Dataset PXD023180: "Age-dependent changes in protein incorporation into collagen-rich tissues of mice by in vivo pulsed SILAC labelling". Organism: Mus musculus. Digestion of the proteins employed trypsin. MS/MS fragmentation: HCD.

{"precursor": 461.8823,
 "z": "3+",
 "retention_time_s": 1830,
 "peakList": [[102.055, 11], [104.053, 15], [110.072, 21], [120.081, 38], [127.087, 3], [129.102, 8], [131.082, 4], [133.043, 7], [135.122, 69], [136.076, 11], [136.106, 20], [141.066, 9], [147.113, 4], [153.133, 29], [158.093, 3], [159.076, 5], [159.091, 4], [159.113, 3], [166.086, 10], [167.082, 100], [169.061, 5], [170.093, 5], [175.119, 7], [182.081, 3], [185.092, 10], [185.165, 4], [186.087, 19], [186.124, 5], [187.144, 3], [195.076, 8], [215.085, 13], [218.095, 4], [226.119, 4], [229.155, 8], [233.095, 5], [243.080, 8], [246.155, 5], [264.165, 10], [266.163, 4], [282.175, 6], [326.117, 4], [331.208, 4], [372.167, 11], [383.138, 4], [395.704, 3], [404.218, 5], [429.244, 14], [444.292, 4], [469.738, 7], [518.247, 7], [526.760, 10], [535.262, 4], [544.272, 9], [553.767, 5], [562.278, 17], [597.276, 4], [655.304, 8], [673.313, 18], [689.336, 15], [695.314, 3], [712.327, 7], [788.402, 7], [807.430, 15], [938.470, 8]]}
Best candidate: EMANMK(+6.02)EDFEK(+6.02)
P(correct): 0.99
Mods: a heavy SILAC label on K6 and a heavy SILAC label on K11
Formula: C45[13C]12H90N14O21S2
Theoretical neutral mass: 1382.6249 Da
Explained intensity: 48%
Backbone bonds with an ion: 9 of 10
Observed mass: 1382.625 Da
Order not shown by the fragments: E1-M2
Peak identities: {"y_1 +K(+6.02)": 153.133, "y_2 +E": 282.175, "y_3 +F": 429.244, "y_4 +D": 544.272, "y_5 +E": 673.313, "y_6 +K(+6.02)": 807.430, "y_6++": 404.218, "y_7 +M": 938.470, "y_7++": 469.738, "y_8++ +N": 526.760, "y_9++ +A": 562.278, "y_1-H2O": 135.122, "y_1-NH3": 136.106, "y_2-H2O": 264.165, "y_5-H2O": 655.304, "y_6-NH3++": 395.704, "y_8-NH3++": 518.247, "y_9-NH3++": 553.767, "b_2-H2O": 243.080, "a_1": 102.055, "a_2": 233.095, "imm M": 104.053, "imm F": 120.081}